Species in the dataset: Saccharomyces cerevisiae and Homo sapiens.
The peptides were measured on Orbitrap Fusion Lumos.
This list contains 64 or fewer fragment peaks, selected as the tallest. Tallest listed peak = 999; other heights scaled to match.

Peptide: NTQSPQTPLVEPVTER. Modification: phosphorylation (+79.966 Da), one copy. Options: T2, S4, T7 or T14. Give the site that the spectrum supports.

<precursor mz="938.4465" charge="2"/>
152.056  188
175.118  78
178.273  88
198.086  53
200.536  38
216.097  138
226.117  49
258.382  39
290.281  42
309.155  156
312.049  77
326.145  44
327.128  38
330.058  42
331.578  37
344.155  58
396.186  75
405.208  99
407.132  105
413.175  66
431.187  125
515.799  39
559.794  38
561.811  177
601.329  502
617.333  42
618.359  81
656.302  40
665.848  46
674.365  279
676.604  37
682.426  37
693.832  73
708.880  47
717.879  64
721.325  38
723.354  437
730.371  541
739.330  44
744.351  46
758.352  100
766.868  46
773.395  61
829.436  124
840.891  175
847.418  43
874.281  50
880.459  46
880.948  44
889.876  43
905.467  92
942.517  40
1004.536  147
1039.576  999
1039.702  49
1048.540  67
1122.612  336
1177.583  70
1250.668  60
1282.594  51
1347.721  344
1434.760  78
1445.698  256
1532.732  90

On the basis of b4 at 431.187, y12++ at 723.354 and y12 at 1445.698, the site that fits is T7, not S4. The site that agrees with b2 at 216.097, y12++ at 723.354 and y12 at 1445.698 is T7 and not T2. The site that agrees with y5 at 601.329, y6 at 730.371 and y9 at 1039.576 is T7 and not T14. The site is T7, that is, NTQSPQT(+79.97)PLVEPVTER.

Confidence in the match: 99%
Fragment assignments:
y1	175.118
b2-H2O	198.086
b2	216.097
internal-PQ	226.117
b3-H2O	326.145
b3-NH3	327.128
b3	344.155
y3	405.208
internal-PQT(+79.97)	407.132
b4-H2O	413.175
b4	431.187
y10-H3PO4++	561.811
y5	601.329
b6	656.302
y12-H3PO4++	674.365
y13-H3PO4++	717.879
y12++	723.354
y6	730.371
b7-H3PO4	739.330
y13-NH3++	758.352
y13++	766.868
y7	829.436
y8	942.517
y9	1039.576
b10-H3PO4	1048.540
y10-H3PO4	1122.612
b11-H3PO4	1177.583
y11-H3PO4	1250.668
y12-H3PO4	1347.721
y13-H3PO4	1434.760
y12	1445.698
y13	1532.732